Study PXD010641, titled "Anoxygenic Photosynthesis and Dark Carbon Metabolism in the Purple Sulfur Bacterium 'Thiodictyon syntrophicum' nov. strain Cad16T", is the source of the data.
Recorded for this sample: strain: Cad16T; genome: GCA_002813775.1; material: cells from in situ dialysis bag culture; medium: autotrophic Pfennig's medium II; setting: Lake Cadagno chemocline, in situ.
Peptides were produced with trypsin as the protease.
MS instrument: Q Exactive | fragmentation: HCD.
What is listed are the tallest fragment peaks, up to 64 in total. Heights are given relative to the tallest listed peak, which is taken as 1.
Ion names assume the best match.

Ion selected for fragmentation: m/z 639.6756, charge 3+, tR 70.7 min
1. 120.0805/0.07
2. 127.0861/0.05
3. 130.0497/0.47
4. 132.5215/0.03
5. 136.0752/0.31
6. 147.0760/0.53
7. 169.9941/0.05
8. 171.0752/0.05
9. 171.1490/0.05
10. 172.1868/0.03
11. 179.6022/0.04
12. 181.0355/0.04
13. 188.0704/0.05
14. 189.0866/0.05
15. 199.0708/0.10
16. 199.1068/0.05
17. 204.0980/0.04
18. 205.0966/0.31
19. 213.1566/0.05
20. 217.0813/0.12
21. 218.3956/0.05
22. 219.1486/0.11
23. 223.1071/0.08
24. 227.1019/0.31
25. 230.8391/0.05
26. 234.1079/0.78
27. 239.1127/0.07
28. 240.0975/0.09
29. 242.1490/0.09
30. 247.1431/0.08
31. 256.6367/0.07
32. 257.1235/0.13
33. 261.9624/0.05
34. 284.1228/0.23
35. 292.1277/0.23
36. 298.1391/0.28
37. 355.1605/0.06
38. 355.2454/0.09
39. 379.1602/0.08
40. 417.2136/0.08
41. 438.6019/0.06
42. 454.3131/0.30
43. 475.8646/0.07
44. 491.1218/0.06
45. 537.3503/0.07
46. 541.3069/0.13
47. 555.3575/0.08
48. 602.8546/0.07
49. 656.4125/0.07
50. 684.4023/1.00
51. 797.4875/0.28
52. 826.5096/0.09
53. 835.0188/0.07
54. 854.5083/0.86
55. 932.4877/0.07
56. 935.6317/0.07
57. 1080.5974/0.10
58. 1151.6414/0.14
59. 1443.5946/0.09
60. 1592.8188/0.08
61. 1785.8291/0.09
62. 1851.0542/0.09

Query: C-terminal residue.
Q = glutamine.

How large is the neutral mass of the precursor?
Using (m/z − 1.00728) × 3, the mass is 1916.005 Da.

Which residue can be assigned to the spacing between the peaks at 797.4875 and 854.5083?
Gap: 57.0208 | Match: glycine (G) | Residue mass: 57.0215

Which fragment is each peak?
147.0760 = y1 +Q | 234.1079 = y2 +S | 355.2454 = b3 +RVV | 454.3131 = b4 +V | 555.3575 = b5 +T | 684.4023 = b6 +E | 797.4875 = b7 +L | 854.5083 = b8 +G | 1080.5974 = b10 +PE | 1151.6414 = b11 +A | 130.0497 = y1-NH3 | 217.0813 = y2-NH3 | 379.1602 = y3-H2O | 120.0805 = b2-NH3(2+) | 219.1486 = b4-NH3(2+) | 537.3503 = b5-H2O | 656.4125 = a6 | 826.5096 = a8 | 199.1068 = int(PE-CO) | 227.1019 = int(PE) | 242.1490 = int(LQ) | 257.1235 = int(QQ) | 284.1228 = int(GPE) | 292.1277 = int(QY) | 298.1391 = int(PEA) | 355.1605 = int(GPEA) | 136.0752 = immonium Y

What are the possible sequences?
{"RVVVTELGPEALQQYSQ": "99%"}

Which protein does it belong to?
OmpA-like domain-containing protein (THSYN_10440, A0A2K8U6X6), residues 192 to 208.

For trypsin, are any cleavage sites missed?
The sequence shows 1: after R1.